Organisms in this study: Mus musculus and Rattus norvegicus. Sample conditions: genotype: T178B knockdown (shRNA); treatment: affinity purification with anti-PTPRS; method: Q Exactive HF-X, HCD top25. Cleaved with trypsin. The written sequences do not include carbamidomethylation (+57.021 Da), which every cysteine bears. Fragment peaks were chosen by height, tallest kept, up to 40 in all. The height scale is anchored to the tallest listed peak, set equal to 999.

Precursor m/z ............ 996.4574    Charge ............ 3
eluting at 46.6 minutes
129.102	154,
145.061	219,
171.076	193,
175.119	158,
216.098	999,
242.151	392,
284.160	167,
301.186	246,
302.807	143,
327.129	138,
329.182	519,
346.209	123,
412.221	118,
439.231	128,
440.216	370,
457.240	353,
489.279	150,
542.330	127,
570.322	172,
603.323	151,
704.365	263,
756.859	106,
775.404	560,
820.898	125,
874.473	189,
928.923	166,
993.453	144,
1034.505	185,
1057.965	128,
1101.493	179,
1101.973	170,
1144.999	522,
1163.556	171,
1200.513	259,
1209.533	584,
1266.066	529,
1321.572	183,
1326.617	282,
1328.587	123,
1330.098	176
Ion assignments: y1 (175.119) | y5 (489.279) | y6 (603.323) | y7 (704.365) | y8 (775.404) | y9 (874.473) | y10 (1034.505) | y11 (1163.556) | y12 (1326.617) | y15++ (820.898) | y17++ (928.923) | y18++ (993.453) | y19++ (1057.965) | y20++ (1101.493) | y21++ (1144.999) | y22++ (1209.533) | y23++ (1266.066) | y24++ (1330.098) | b2 (145.061) | b3 (216.098) | b4 (329.182) | b5 (457.240) | b6 (570.322) | y22-H2O++ (1200.513) | y24-NH3++ (1321.572) | b5-H2O (439.231) | b5-NH3 (440.216) | a4 (301.186) | a6 (542.330) | internal LQ (242.151)
Peptide matches:
#1 SGALQIESSEETDQ(deam)GKYECVATNSAGVR 0.70